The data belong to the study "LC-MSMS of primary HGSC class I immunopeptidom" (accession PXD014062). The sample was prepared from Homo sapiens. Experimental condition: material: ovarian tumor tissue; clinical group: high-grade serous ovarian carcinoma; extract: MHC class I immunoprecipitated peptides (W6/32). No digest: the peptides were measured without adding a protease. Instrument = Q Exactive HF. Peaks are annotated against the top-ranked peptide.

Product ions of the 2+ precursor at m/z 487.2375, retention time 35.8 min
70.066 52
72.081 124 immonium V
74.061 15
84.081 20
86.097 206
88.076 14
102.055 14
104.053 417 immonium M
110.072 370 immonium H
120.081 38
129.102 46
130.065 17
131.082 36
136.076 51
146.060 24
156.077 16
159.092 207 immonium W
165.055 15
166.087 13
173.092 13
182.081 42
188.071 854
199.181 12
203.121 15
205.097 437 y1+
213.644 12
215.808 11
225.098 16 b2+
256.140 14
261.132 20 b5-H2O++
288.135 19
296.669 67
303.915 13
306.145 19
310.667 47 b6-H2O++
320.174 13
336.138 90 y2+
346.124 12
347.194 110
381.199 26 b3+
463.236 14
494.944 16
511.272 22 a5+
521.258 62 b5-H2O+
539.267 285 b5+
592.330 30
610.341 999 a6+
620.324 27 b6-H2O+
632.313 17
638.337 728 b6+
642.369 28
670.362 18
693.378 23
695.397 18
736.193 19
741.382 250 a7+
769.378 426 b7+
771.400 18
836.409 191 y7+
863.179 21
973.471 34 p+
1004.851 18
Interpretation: HSRASVMW
Confidence: 0.99
PTMs: none
Precursor error: +0.5 ppm
Explained intensity: 70%
Bond coverage: 6 of 7
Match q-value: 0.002
Source protein: E3 ubiquitin-protein ligase RNF144B (RNF144B, Q7Z419)
Taxon: Homo sapiens
Measured neutral mass: 972.460 Da